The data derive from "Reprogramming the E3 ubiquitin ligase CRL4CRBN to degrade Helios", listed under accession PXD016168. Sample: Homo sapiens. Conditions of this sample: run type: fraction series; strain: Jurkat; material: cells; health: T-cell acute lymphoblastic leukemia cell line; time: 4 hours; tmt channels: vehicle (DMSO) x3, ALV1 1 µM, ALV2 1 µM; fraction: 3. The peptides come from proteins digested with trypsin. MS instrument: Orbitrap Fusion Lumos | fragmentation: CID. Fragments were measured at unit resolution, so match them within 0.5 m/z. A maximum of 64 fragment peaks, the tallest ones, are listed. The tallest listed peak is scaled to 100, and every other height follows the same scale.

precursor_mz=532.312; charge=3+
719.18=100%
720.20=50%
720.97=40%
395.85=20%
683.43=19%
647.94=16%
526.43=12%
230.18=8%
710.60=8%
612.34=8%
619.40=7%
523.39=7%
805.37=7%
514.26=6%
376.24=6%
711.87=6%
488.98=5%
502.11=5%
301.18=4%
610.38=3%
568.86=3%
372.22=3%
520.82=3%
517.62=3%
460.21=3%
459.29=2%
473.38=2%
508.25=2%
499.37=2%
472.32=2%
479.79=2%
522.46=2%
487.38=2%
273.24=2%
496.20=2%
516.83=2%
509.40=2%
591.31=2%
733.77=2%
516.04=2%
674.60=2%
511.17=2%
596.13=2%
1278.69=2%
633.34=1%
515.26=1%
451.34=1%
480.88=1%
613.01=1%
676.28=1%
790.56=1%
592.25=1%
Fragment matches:
376.24  y1
790.56  y3
395.85  y3^2
460.21  y4^2
488.98  y5^2
568.86  y6^2
612.34  y7^2
647.94  y8^2
301.18  b1
372.22  b2
459.29  b3
230.18  b3^2
619.40  b4
676.28  b5
805.37  b6
610.38  b8^2
479.79  y5-H2O^2
526.43  prec-H2O^3
Best match: [TMT6plex]-AASC[Carbamidomethyl]GEGK[TMT6plex]K[TMT6plex]
Chance of being right: 99%
Modifications: a TMT 6/10/11-plex tag on the N-terminus, carbamidomethylation on C4, a TMT 6/10/11-plex tag on K8 and a TMT 6/10/11-plex tag on K9 | Elemental formula: C59[13C]12H122N15[15N]3O20S | Monoisotopic mass: 1593.9117 Da | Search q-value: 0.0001 | Protein: Anamorsin (CIAPIN1, Q6FI81) | Location: 234-242